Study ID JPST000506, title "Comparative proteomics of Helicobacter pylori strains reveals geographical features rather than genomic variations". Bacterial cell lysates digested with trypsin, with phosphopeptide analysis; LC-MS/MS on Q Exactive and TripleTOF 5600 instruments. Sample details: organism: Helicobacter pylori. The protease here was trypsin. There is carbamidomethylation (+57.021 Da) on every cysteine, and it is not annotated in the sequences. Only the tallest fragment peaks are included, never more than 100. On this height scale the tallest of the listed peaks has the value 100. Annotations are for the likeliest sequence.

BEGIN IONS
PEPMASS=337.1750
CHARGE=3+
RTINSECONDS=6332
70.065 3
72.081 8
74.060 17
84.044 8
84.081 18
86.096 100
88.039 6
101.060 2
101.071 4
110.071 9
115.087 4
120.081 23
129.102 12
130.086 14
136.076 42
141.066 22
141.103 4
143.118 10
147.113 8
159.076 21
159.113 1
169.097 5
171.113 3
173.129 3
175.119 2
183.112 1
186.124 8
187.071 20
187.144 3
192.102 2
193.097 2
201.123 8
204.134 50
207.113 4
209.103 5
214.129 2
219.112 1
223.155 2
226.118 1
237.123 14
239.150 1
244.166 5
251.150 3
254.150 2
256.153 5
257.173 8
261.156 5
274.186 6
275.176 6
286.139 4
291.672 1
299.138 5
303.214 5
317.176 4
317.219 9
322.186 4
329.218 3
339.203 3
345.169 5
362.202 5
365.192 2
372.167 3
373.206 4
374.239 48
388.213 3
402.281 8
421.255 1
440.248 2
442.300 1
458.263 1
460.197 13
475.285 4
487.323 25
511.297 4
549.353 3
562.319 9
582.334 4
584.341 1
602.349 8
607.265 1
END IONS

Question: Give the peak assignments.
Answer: imm(L/I) 86.096, y3 374.239, imm(Y) 136.076, imm(K-NH3) 84.081, y1 2+ 74.060, y1-NH3 130.086, a2 237.123, y1-H2O 129.102, imm(H) 110.071, y1 147.113, y2 261.156, y4 2+ 256.153, y6 2+ 373.206, int. AHL 322.186, y5 582.334, y4 511.297, int. YAH 372.167, int. HLN 365.192, y5 2+ 291.672

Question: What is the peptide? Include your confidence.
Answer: TYYAHLNK
Conf.: high, 99%
Not ruled out: nothing close

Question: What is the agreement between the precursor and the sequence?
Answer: From the calculated m/z, 337.1749, an error of +0.3 ppm follows.

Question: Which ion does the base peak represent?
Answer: It is imm(L/I) at m/z 86.096: the immonium ion of leucine or isoleucine.